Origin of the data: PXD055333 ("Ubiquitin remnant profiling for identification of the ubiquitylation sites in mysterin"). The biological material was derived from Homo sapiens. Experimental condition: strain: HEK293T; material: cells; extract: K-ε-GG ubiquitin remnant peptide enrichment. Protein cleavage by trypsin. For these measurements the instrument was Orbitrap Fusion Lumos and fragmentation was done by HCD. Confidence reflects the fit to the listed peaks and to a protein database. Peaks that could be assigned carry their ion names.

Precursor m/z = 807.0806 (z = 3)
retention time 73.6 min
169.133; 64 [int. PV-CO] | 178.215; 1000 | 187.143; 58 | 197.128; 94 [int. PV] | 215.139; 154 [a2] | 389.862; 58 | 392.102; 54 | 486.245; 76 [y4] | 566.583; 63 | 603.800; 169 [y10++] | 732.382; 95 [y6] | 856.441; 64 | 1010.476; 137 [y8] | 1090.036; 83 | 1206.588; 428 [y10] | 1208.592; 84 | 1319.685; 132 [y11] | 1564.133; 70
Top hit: EITEGK[+114.0429]TVQIPVYDFVSHSR - 90%
Monoisotopic mass: 2418.2179 Da
Precursor error: +0.8 ppm
Share of listed intensity explained: 47%
Precursor neutral mass: 2418.220 Da